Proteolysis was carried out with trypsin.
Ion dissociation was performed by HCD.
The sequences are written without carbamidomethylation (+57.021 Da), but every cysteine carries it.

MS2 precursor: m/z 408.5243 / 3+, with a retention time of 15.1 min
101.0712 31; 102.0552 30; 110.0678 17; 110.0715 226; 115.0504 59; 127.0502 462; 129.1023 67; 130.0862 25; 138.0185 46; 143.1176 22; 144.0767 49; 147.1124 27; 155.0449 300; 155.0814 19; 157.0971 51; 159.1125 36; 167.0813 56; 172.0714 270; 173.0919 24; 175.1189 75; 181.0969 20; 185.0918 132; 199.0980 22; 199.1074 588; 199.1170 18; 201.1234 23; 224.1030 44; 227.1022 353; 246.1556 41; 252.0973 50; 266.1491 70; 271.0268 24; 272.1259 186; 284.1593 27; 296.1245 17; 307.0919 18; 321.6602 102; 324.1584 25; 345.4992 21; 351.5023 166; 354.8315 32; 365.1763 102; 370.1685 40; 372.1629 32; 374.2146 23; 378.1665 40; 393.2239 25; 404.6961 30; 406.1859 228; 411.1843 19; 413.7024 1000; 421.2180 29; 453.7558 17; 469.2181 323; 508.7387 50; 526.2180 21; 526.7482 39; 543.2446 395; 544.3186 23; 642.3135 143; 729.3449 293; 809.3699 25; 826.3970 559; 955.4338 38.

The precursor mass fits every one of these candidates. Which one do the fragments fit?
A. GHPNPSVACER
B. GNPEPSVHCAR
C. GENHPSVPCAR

B; GNPEPSVHCAR. Series b and y, matched ions: 2 for A, 14 for B and 3 for C.

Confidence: 0.99
Marked peaks:
102.0552	imm E
110.0715	imm H
144.0767	a_2
155.0449	b_2-NH3
157.0971	internal-PS-CO
167.0813	internal-PS-H2O
172.0714	b_2
175.1189	y_1
185.0918	internal-PS
199.1074	internal-PE-CO
227.1022	internal-PE
246.1556	y_2
252.0973	b_3-NH3
266.1491	internal-PSV-H2O
272.1259	y_4 2+
284.1593	internal-PSV
321.6602	y_5 2+
351.5023	y_9 3+
365.1763	y_6 2+
404.6961	y_7-H2O 2+
406.1859	y_3
411.1843	internal-PEPS
413.7024	y_7 2+
421.2180	internal-PSVH
469.2181	y_8-H2O 2+
526.2180	y_4-NH3
526.7482	y_9 2+
543.2446	y_4
642.3135	y_5
729.3449	y_6
809.3699	y_7-NH3
826.3970	y_7
955.4338	y_8